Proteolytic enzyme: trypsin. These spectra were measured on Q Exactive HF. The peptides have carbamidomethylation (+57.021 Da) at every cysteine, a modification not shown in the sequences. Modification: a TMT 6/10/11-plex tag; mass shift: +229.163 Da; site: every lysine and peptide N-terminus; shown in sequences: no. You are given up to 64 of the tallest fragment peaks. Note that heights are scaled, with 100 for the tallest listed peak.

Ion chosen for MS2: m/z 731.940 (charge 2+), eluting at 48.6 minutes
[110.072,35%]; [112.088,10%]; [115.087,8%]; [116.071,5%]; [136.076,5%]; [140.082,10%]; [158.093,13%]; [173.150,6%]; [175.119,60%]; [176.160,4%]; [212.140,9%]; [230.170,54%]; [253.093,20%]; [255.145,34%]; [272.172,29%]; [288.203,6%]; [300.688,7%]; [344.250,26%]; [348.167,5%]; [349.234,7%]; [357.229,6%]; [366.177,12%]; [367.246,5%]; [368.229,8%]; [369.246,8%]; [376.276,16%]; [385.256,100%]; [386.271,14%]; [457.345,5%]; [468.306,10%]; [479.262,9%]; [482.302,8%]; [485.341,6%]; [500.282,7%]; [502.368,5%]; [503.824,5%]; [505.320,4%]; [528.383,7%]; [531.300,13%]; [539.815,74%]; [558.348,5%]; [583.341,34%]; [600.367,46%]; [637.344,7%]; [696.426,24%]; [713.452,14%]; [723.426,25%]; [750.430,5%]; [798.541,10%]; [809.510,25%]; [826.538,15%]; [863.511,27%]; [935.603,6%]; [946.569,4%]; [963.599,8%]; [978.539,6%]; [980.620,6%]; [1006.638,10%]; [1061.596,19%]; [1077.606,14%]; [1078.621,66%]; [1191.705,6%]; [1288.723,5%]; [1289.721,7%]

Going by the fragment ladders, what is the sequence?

Precursor record: m/z 731.940 | charge 2+ | neutral mass 1461.865 Da.

The y-ion series, read from the C-terminus, with a start of 19.018 (water plus a proton):
y1 175.119: +156.101 = R
y2 272.172: +97.053 = P
y3 385.256: +113.084 = L/I
y4 500.282: +115.026 = D
y5 637.344: +137.062 = H
y6 750.430: +113.086 = L/I
y7 863.511: +113.081 = L/I
y8 978.539: +115.028 = D
y9 1077.606: +99.067 = V
Mass difference, last y ion to MH+: 385.27 = R with the terminal +229.16

b series read N-terminus first; origin at a proton (1.007):
b1 386.271: +385.264 = R with the terminal +229.16
b2 485.341: +99.070 = V
b3 600.367: +115.026 = D
b4 713.452: +113.085 = L/I
b5 826.538: +113.086 = L/I
b6 963.599: +137.061 = H
b7 1078.621: +115.022 = D
b8 1191.705: +113.084 = L/I
Last b ion to whole peptide (MH+, less water): 253.16 = a gap that could be P + R

matched_peptide = RVDLIHDLPR; calculated_mass = 1461.862 Da. The mass differences alone cannot distinguish L from I.

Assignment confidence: almost certain, 99%
Peak assignments: 110.072 imm. H | 112.088 imm. R-NH3 | 158.093 y1-NH3 | 175.119 y1 | 230.170 tag ion | 253.093 int. HD | 255.145 y2-NH3 | 272.172 y2 | 366.177 int. IHD | 367.246 y3-H2O | 368.229 y3-NH3 | 385.256 y3 | 386.271 b1 | 457.345 a2 | 479.262 int. DLIH | 482.302 b6²⁺ | 485.341 b2 | 500.282 y4 | 531.300 b7-NH3²⁺ | 539.815 b7²⁺ | 583.341 b3-NH3 | 600.367 b3 | 637.344 y5 | 696.426 b4-NH3 | 713.452 b4 | 723.426 parent-NH3²⁺ | 750.430 y6 | 798.541 a5 | 809.510 b5-NH3 | 826.538 b5 | 863.511 y7 | 935.603 a6 | 946.569 b6-NH3 | 963.599 b6 | 978.539 y8 | 1061.596 b7-NH3 | 1077.606 y9 | 1078.621 b7 | 1191.705 b8